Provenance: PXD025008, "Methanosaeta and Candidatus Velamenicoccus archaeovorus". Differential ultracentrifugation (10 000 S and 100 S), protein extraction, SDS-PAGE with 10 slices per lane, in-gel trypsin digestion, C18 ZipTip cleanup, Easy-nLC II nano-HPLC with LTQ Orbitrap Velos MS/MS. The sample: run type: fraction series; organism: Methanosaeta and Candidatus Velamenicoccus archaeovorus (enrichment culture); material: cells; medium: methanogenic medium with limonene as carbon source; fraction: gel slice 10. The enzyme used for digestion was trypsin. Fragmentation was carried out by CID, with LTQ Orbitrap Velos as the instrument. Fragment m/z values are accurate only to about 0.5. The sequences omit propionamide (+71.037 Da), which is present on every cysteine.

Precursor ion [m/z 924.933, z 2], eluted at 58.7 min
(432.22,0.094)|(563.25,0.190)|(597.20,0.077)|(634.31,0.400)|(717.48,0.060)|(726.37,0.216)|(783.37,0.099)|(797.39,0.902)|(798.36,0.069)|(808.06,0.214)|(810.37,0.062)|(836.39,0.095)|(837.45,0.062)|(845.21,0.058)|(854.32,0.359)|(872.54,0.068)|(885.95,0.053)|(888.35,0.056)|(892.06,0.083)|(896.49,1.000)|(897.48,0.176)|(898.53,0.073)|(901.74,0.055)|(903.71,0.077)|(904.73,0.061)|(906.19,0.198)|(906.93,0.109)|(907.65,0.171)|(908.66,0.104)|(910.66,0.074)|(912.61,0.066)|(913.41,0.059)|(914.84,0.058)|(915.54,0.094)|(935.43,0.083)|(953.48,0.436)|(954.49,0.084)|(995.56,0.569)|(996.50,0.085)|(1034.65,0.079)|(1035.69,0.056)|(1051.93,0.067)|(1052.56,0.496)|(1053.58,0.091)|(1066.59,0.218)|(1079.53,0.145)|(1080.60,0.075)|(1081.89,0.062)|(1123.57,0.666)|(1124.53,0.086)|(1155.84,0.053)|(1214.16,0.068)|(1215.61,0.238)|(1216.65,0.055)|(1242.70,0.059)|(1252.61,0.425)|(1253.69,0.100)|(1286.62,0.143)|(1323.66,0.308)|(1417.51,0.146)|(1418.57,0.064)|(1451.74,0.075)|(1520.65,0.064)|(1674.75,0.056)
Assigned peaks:
y4 432.22
y5 +M 563.25
y6 +A 634.31
y7 +Y 797.39
y8 +V 896.49
y9 +V 995.56
y10 +A 1066.59
y11 +G 1123.57
y12 +E 1252.61
y13 +A 1323.66
y14 +Q 1451.74
y15^2 +Y 808.06
b5 597.20
b6 +E 726.37
b7 +G 783.37
b8 +A 854.32
b9 +V 953.48
b10 +V 1052.56
b11 +Y 1215.61
b12 +A 1286.62
b16 1674.75
y14-H2O^2 717.48
b8-H2O 836.39
b9-H2O 935.43
b10-H2O 1034.65
y7 iso1 798.36
y8 iso1 897.48
b9 iso1 954.49
y9 iso1 996.50
b10-H2O iso1 1035.69
b10 iso1 1053.58
y11 iso1 1124.53
b11 iso1 1216.65
y12 iso1 1253.69
Peptide call: AYYQAEGAVVYAMDAAR (0.99)
Modified residues: none; Chemical formula: C82H121N21O26S; Bond coverage: 13 of 16; Measured neutral mass: 1847.851 Da; Order taken from the database: A1-Y2, D14-A16